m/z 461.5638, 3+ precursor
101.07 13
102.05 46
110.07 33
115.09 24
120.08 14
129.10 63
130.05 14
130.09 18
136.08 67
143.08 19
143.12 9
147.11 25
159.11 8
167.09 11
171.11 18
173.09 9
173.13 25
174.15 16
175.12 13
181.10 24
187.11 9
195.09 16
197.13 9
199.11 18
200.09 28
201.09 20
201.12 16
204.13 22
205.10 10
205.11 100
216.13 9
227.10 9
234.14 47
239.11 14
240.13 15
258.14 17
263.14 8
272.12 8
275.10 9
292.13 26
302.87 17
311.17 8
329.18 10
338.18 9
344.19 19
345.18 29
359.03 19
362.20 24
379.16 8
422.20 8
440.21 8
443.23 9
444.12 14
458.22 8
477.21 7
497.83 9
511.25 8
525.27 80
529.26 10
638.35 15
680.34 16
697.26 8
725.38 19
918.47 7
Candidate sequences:
* [Acetyl]-SKAEAESLYQSK (60%)
* SK[Acetyl]AEAESLYQSK (35%)
Protein's organism: Homo sapiens | Neutral mass: 1381.670 Da
Marked peaks (top candidate): {"imm(Q)": 101.07, "a1": 102.05, "y1-18": 129.10, "b1": 130.05, "y1-17": 130.09, "imm(Y)": 136.08, "y1": 147.11, "y3-17^2": 173.09, "int. SL-28": 173.13, "int. AE": 201.09, "int. SL": 201.12, "y2-18": 216.13, "y2": 234.14, "b2-18": 240.13, "b2": 258.14, "y4^2": 263.14, "int. AEA": 272.12, "int. YQ": 292.13, "b3-18": 311.17, "b3": 329.18, "y3-18": 344.19, "y3-17": 345.18, "y3": 362.20, "int. YQS": 379.16, "b4-18": 440.21, "b4": 458.22, "y4": 525.27, "b5": 529.26, "y5": 638.35, "y6": 725.38}

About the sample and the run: The sample comes from Mus musculus. Proteins were cut into peptides with trypsin. Fragmentation: HCD; instrument: Q Exactive.